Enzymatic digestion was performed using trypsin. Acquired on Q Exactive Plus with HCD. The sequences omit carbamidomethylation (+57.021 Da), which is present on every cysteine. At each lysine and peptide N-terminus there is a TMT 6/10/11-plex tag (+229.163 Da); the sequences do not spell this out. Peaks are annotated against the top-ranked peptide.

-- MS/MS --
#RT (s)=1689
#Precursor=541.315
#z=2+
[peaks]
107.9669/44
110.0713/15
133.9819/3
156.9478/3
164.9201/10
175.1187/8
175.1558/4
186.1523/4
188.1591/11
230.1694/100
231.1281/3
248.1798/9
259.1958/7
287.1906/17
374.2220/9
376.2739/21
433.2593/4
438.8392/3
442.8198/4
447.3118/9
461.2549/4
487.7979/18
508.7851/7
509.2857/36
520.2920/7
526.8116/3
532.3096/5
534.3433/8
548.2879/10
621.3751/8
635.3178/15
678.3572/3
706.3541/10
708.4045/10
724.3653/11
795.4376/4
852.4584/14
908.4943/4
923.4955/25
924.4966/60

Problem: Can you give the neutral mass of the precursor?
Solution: Multiplying (m/z − 1.00728) by 2 gives a neutral mass of 1080.615 Da.

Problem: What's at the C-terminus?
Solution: That is lysine (K).

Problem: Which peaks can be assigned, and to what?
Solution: 376.27 (y1); 447.31 (y2); 534.34 (y3); 621.38 (y4); 708.40 (y5); 795.44 (y6); 287.19 (b1); 374.22 (b2); 461.25 (b3); 548.29 (b4); 635.32 (b5); 706.35 (b6); 259.20 (a1); 433.26 (a3); 520.29 (a4); 678.36 (a6); 532.31 (parent-H2O(2+)); 230.17 (intact tag)

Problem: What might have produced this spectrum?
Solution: GSSSSAK (confidence 99%)

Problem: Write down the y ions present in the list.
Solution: y1, y2, y3, y4, y5 and y6.

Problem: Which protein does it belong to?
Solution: Putative RNA-binding protein 15B (Rbm15b, Q6PHZ5), residues 15 to 21.